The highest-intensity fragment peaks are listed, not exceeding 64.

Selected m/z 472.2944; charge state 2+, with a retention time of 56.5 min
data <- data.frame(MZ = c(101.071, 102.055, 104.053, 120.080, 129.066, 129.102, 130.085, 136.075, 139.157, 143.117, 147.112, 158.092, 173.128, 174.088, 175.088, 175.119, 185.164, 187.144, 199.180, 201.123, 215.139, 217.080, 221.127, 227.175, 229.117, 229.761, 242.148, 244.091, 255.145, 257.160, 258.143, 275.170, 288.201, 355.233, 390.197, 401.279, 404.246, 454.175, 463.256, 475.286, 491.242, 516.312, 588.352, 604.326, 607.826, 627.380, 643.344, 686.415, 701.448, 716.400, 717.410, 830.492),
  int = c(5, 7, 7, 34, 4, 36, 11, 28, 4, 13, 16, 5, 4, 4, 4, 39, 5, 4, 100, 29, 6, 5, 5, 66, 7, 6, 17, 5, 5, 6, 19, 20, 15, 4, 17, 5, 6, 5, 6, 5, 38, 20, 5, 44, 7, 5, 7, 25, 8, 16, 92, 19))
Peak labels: y1 147.11 | y2 275.17 | y3 390.20 | y4 491.24 | y5 604.33 | y6 717.41 | y7 830.49 | b2 227.18 | y1-18 129.10 | y1-17 130.09 | y2-18 257.16 | y2-17 258.14 | a2 199.18 | int(LT-28) 187.14 | int(LT) 215.14 | int(TD) 217.08 | int(DQ) 244.09 | imm(Q) 101.07
Sequence: LLLLTDQK (99%)
Modifications: none; Formula: C43H78N10O13; Calculated mass: 942.5750 Da; Explained intensity: 58%; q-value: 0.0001; Organism: Vibrio cholerae; Stretches of unproven order: none

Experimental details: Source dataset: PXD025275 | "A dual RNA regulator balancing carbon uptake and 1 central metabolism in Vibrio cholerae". The sample under study is from Vibrio cholerae O1 biovar El Tor str. N16961. Co-immunoprecipitation proteomics to identify proteins binding the small protein VcdP in Vibrio cholerae. Wild-type cells carrying an empty vector control or a SPA-tagged VcdP over-expression plasmid were pulled down with anti-FLAG antibody, in three replicates each. Experimental condition: material: cell lysate immunoprecipitate; genotype: wild type with SPA-tagged vcdP over-expression plasmid; treatment: anti-FLAG pull-down; medium: LB; time: mid-log phase. Digested with trypsin. Peptides were fragmented with HCD and the spectra were recorded on Q Exactive Plus.